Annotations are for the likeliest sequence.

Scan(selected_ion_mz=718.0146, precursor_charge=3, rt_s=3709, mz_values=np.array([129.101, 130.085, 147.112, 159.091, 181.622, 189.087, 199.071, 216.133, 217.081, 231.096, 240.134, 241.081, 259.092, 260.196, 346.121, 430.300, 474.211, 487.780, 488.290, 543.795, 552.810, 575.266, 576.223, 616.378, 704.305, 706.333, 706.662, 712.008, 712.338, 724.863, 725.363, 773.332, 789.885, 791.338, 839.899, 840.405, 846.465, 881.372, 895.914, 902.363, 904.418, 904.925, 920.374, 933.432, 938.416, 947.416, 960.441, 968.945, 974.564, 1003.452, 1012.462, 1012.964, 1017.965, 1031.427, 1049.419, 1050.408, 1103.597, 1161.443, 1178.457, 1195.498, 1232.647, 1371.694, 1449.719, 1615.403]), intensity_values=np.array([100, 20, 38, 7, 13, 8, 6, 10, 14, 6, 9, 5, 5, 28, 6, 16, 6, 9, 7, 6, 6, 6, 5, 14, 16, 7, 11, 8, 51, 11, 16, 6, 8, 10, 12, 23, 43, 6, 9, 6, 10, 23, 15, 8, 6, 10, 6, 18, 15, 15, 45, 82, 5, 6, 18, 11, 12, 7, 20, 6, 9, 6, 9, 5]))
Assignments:
ion	m/z
y1-H2O	129.101
y1-NH3	130.085
y1	147.112
immonium W	159.091
int. SE-CO	189.087
int. SE-H2O	199.071
b2	216.133
int. SE	217.081
int. ET	231.096
int. EE-H2O	241.081
int. EE	259.092
y2	260.196
int. SEE	346.121
y4	430.300
b4	474.211
y8²⁺	487.780
y9-NH3²⁺	543.795
b5	575.266
y5	616.378
b6	704.305
parent-H2O³⁺	712.008
parent-NH3³⁺	712.338
y12²⁺	724.863
y12²⁺ isotope	725.363
b7-H2O	773.332
b7	791.338
y14²⁺	839.899
y14²⁺ isotope	840.405
y7	846.465
b15-H2O²⁺	881.372
y15-NH3²⁺	895.914
b8-H2O	902.363
y15²⁺	904.418
b8	920.374
b16-NH3²⁺	938.416
y16-NH3²⁺	960.441
y16²⁺	968.945
y8	974.564
b17²⁺	1003.452
y17²⁺	1012.462
y17²⁺ isotope	1012.964
b9-H2O	1031.427
b9	1049.419
y9	1103.597
b10-NH3	1161.443
b10	1178.457
y10	1232.647
ID: KSEETESEEEKETWGLLK
Match confidence: 0.99
Chemical formula: C92H146N22O37; Calculated monoisotopic mass: 2151.0219 Da; Error: +0.0 ppm; Intensity explained: 84%; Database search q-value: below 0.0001; Precursor neutral mass: 2151.022 Da; Stretches of unproven order: E12-T13, G15-L16

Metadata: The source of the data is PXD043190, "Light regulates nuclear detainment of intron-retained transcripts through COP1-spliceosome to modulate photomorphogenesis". Sample species: Arabidopsis thaliana. Immunoprecipitation of tagged DCS proteins, on-bead Lys-C/trypsin digestion, StageTip cleanup; Easy-nLC 1200 with a 35 cm C18 column, 75 min gradient; Orbitrap Eclipse DDA with HCD fragmentation and ion-trap MS2. Sample details: genotype: DCS1 overexpression (YFP tag); treatment: immunoprecipitation bait DCS1 (YFP tag). Digestion protease: trypsin. Acquired with HCD fragmentation.